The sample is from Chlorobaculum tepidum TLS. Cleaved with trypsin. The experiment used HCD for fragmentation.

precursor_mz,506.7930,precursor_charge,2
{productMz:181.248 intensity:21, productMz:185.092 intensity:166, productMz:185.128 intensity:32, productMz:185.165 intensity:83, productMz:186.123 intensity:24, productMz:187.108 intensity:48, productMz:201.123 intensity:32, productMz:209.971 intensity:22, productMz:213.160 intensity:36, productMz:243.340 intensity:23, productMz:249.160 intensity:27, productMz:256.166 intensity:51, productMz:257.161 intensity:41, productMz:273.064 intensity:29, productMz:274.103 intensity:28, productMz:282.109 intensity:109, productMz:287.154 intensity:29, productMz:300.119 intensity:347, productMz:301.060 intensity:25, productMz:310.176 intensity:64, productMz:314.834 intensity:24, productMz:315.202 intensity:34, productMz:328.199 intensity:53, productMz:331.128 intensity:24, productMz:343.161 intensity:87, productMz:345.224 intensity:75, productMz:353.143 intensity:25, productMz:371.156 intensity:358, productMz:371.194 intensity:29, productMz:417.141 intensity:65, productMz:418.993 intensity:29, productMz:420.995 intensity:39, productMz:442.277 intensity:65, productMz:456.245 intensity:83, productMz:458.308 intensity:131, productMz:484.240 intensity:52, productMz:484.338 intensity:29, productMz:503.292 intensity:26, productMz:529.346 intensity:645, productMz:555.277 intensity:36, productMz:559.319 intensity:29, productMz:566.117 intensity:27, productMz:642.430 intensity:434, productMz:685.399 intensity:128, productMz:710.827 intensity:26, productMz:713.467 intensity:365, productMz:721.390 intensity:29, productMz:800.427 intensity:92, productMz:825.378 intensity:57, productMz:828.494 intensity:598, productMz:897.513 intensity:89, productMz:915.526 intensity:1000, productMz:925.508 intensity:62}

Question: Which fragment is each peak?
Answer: {"y3+": 345.224, "y4+": 458.308, "y5+": 529.346, "y6+": 642.430, "y7+": 713.467, "y8+": 828.494, "y9+": 915.526, "b2+": 185.092, "b3+": 300.119, "b4+": 371.156, "b5+": 484.240, "b6+": 555.277, "y2-NH3+": 257.161, "y3-NH3+": 328.199, "y9-H2O+": 897.513, "b3-H2O+": 282.109, "b4-H2O+": 353.143, "b8-H2O+": 721.390, "a4+": 343.161, "a5+": 456.245, "internal AI": 185.128, "internal AIA": 256.166, "internal SDA": 274.103, "internal DAIA": 371.194}

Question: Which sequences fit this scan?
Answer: PSDAIAIAVR
Posterior probability: 99%

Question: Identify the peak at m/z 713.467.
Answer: You are looking at y7+ at m/z 713.467, which corresponds to the last 7 residues (AIAIAVR), charge 1+.

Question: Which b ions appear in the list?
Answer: b2, b3, b4, b5 and b6.

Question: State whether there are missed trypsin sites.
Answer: None present.